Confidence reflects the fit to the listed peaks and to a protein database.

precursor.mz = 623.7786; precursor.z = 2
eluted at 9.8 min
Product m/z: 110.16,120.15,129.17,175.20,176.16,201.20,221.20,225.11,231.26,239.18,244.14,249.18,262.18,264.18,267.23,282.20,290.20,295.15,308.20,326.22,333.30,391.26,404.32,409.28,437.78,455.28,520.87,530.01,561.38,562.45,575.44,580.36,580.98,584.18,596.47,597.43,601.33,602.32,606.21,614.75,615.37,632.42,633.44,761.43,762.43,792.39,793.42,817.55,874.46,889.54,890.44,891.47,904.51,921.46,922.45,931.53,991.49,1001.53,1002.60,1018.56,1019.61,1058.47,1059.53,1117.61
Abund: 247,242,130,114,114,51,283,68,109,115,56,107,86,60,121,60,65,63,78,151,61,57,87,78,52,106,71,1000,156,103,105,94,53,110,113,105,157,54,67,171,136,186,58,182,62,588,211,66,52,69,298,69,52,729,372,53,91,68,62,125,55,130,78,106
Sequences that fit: {"STHEC[Carbamidomethyl]AGLSER": "99%"}
Mods: carbamidomethylation on C5 | Chemical formula: C48H79N17O20S | Theoretical neutral mass: 1245.5408 Da | Precursor mass error: +1.5 ppm | Bond coverage: 8 of 10 | Cleavage: one end was not made by the enzyme | Order not shown by the fragments: G7-L8, S9-E10
Interpreted peaks: {"y9^2+": 530.01, "y8": 921.46, "y7": 792.39, "y8 iso1": 922.45, "Imm-H": 110.16, "y7 iso1": 793.42, "y6": 632.42, "precursor-18^2+": 614.75, "y5": 561.38, "b3": 326.22, "y9": 1058.47, "y1": 175.20, "b4": 455.28, "y10^2+": 580.36, "b3-18": 308.20, "y9 iso1": 1059.53, "y9-18^2+": 520.87, "y6 iso1": 633.44, "y3": 391.26, "y8-17": 904.51}

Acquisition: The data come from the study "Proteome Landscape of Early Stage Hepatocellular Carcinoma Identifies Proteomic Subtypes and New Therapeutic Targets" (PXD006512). Species of origin: Homo sapiens. The digest was prepared with trypsin. Fragment spectra were generated by HCD and measured on Orbitrap Fusion. Fragment masses are of low resolution, good to about 0.5 m/z.